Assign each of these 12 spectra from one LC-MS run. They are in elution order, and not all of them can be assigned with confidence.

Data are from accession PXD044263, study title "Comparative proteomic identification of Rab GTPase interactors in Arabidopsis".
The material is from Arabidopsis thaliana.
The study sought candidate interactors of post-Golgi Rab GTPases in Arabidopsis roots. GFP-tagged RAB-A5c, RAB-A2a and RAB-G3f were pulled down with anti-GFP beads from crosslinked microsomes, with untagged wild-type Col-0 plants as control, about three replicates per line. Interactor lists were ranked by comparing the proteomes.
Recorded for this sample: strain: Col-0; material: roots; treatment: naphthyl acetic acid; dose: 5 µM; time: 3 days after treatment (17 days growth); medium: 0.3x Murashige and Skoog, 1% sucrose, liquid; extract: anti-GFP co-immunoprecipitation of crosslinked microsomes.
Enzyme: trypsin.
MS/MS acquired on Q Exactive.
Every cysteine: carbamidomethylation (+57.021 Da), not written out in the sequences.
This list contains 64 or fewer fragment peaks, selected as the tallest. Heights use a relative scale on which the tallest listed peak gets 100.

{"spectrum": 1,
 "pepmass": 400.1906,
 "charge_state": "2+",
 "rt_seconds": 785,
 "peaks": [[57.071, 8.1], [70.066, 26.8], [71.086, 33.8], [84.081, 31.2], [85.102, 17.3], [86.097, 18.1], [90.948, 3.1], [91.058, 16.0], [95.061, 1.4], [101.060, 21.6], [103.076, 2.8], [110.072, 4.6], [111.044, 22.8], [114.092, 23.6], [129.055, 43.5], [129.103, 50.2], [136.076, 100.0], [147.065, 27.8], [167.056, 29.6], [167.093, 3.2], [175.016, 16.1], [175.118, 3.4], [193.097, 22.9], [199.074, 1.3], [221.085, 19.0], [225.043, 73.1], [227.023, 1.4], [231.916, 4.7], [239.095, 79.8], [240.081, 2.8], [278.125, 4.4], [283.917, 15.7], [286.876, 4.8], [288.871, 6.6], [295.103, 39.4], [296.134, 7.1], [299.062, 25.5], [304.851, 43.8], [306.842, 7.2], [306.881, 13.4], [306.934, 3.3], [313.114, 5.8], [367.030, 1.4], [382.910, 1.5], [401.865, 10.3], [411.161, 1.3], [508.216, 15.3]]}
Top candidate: no reliable match
Measured neutral mass: 798.367 Da

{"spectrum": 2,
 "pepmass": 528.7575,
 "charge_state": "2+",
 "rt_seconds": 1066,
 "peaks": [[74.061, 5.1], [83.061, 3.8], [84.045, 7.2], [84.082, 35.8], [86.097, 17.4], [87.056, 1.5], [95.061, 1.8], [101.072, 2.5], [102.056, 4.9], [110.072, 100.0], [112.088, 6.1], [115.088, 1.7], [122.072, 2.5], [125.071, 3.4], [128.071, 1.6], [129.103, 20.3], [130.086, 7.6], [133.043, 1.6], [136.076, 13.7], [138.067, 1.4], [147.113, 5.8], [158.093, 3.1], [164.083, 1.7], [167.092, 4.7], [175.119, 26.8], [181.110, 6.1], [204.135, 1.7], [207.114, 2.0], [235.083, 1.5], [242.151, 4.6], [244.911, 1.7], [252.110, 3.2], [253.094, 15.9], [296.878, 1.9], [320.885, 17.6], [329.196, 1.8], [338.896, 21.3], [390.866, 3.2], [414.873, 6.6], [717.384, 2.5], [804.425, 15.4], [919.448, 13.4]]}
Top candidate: HDSAQTIER
Probability correct: 80%
Measured neutral mass: 1055.500 Da
Peak annotations: immonium H 110.072, y1 175.119, immonium L/I 86.097, b2 253.094, y7 804.425, y8 919.448, immonium E-18 84.045, immonium R-17 112.088, immonium T 74.061, immonium E 102.056, y1-17 158.093, immonium Q 101.072, y6 717.384, b2-18 235.083

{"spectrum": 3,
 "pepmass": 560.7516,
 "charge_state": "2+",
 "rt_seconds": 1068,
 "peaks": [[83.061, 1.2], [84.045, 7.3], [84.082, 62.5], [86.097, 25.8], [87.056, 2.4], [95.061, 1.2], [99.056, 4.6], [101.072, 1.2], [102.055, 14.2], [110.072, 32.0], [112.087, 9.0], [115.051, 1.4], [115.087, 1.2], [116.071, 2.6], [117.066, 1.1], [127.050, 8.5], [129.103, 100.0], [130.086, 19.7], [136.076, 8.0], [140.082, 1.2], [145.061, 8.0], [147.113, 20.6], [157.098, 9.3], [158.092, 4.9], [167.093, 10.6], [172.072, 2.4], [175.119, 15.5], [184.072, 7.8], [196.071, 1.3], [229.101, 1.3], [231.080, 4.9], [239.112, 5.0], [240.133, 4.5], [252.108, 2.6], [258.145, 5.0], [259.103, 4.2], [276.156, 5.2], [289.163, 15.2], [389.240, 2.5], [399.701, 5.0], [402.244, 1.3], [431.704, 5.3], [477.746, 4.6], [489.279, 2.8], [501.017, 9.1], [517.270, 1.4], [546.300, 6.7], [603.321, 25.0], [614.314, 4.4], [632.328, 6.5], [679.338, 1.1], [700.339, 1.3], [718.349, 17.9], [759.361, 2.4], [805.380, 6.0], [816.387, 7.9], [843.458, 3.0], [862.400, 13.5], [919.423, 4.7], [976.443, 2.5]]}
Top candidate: not identified
Measured neutral mass: 1119.489 Da

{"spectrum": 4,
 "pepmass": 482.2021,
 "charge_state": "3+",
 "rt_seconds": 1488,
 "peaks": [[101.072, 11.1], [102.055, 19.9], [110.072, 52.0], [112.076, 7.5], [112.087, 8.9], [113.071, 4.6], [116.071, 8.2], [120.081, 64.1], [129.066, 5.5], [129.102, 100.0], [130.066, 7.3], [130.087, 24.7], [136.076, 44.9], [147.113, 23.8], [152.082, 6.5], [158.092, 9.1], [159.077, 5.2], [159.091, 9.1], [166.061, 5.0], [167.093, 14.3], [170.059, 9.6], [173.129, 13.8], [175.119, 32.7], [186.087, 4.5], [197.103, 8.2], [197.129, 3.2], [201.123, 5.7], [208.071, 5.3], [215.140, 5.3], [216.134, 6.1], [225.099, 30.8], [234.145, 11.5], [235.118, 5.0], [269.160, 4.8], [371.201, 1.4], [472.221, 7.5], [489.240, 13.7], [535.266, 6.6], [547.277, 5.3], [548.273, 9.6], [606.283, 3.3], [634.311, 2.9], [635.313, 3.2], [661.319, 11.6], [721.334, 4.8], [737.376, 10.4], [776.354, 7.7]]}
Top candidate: no peptide assigned
Measured neutral mass: 1443.584 Da

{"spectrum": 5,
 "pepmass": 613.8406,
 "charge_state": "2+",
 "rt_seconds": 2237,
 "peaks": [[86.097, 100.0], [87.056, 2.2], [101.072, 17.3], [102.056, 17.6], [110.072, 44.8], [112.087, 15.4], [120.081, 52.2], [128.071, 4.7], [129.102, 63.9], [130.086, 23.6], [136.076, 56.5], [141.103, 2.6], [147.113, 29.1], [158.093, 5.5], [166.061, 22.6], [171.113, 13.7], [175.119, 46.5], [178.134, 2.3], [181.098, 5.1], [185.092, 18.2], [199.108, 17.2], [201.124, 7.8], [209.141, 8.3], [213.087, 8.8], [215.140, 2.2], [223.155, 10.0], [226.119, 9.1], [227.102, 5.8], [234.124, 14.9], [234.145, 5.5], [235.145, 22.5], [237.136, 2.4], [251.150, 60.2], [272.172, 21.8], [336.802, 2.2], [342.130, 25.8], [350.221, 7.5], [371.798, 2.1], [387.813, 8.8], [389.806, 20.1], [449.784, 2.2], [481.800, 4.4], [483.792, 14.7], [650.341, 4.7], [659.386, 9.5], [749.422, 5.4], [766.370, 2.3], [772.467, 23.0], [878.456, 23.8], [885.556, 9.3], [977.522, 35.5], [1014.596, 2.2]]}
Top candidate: DPEIIEQVKR
Probability correct: 65%
Measured neutral mass: 1225.667 Da
Peak annotations: immonium L/I 86.097, y1 175.119, b3 342.130, y6 772.467, a2 185.092, immonium E 102.056, immonium Q 101.072, immonium R-17 112.087, y5 659.386, y7 885.556, b2 213.087, y1-17 158.093, y8 1014.596

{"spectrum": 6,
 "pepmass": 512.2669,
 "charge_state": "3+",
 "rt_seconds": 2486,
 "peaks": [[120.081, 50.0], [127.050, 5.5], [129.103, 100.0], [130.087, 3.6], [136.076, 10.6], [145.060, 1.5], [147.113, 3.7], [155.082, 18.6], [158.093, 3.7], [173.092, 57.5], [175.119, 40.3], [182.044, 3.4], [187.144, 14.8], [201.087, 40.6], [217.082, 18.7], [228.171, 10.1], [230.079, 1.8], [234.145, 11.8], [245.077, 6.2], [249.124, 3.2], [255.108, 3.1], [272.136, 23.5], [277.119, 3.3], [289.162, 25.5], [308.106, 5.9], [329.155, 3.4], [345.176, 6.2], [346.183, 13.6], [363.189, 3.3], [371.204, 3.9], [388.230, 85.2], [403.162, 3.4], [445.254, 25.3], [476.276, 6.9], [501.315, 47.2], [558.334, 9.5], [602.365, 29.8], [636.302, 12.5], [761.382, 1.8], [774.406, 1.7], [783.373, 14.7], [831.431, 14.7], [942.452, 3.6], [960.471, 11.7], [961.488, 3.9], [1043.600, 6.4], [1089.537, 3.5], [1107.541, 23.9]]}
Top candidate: unassigned
Measured neutral mass: 1533.779 Da

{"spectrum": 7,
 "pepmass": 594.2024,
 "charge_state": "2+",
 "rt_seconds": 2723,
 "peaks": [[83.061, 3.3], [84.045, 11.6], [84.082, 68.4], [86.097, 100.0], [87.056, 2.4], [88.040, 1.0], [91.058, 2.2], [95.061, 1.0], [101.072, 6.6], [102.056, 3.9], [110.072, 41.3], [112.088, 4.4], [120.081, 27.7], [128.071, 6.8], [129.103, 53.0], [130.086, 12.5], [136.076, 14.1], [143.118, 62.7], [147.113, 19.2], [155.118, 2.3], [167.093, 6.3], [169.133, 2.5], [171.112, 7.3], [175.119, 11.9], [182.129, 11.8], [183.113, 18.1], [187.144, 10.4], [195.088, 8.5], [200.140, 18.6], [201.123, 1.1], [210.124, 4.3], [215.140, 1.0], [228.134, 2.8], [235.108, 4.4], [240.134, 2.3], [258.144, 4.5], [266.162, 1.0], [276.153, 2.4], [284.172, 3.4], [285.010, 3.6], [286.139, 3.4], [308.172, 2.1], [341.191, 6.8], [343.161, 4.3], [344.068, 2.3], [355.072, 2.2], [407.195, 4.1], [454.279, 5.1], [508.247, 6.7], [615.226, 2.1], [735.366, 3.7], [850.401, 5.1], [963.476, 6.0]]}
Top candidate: not identified
Measured neutral mass: 1186.390 Da

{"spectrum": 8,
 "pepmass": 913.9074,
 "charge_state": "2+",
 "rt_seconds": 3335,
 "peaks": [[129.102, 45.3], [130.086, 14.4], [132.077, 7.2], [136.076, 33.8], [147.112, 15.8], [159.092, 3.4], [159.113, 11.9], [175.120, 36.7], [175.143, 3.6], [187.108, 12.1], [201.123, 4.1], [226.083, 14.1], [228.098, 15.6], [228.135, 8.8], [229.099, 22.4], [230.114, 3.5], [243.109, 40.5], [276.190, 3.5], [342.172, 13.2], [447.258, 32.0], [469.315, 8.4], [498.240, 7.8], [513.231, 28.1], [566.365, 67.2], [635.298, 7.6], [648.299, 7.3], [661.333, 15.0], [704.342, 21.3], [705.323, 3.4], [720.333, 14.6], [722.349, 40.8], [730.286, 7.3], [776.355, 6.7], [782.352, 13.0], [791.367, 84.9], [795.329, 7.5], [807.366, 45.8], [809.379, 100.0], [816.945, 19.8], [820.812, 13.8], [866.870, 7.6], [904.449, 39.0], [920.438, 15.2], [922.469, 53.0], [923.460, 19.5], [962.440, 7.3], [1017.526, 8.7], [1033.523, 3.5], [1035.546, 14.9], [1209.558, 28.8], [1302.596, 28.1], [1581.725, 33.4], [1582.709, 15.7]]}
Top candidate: not identified
Measured neutral mass: 1825.800 Da

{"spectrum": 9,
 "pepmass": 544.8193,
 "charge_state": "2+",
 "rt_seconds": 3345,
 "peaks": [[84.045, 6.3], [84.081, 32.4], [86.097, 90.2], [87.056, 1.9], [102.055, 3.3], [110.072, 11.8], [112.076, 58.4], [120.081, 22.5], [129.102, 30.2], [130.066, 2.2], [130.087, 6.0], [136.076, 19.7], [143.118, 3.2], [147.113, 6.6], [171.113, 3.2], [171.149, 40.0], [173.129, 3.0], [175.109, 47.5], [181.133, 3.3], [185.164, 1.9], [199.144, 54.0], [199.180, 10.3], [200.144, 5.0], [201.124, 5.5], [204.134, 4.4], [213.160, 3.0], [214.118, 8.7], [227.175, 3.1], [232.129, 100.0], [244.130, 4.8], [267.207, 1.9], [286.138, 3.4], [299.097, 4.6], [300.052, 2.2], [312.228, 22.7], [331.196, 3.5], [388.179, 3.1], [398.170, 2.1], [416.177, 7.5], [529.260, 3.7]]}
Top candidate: unknown
Measured neutral mass: 1087.624 Da

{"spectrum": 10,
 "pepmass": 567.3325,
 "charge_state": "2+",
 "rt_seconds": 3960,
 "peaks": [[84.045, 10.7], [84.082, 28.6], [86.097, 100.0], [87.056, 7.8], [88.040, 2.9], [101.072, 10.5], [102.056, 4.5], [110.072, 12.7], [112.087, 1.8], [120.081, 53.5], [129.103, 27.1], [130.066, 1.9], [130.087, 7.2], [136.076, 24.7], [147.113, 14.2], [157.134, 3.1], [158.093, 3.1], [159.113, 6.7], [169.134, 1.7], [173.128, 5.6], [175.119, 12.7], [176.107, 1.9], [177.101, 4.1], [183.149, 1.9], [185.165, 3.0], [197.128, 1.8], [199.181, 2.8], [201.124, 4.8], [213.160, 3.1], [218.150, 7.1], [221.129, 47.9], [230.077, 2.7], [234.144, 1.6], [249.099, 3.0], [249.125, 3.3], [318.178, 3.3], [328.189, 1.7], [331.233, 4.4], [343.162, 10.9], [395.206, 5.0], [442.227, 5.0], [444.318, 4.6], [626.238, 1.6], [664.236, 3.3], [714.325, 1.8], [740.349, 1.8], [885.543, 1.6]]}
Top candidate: TFNDLVLLAK
Probability correct: 80%
Measured neutral mass: 1132.650 Da
Peak annotations: immonium L/I 86.097, immonium F 120.081, a2 221.129, immonium K-17 84.082, y1-18 129.103, y1 147.113, int NDL 343.162, immonium N 87.056, y1-17 130.087, y2 218.150, int NDLV 442.227, y2-17 201.124, y4 444.318, y3 331.233, b2 249.125, int LV 213.160, int LV-28 185.165, immonium D 88.040, int ND 230.077, int DLV 328.189, y8 885.543

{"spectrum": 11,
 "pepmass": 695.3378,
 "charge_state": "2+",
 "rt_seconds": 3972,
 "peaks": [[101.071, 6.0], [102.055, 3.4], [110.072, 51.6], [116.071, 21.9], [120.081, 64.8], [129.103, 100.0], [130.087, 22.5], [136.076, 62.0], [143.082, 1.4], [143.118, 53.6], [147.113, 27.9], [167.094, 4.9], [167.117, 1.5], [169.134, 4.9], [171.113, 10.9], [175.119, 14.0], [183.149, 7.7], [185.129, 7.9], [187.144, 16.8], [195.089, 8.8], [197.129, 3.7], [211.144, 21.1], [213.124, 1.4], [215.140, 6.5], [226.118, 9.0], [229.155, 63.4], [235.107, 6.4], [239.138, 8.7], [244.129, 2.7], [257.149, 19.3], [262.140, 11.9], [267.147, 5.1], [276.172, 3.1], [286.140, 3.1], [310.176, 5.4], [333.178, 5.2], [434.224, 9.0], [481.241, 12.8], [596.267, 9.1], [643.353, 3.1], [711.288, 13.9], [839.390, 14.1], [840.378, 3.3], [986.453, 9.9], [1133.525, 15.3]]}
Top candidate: no peptide assigned
Measured neutral mass: 1388.661 Da

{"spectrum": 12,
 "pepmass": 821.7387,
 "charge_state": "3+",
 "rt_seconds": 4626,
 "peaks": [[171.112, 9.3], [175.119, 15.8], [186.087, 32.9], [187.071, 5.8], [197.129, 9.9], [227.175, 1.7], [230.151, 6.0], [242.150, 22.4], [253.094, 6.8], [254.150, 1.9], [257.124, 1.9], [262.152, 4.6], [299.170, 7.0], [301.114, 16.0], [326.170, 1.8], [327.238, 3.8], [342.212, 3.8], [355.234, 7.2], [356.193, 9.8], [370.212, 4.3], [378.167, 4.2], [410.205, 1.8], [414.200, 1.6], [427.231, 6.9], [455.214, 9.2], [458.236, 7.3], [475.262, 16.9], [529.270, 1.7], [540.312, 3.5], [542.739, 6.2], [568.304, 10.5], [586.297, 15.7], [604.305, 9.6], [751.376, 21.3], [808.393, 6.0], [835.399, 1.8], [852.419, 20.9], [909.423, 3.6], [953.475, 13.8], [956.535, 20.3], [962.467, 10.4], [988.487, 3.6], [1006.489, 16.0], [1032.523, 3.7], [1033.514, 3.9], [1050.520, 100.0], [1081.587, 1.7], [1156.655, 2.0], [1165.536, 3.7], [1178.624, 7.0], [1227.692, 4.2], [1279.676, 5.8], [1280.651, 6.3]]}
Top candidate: no peptide assigned
Measured neutral mass: 2462.194 Da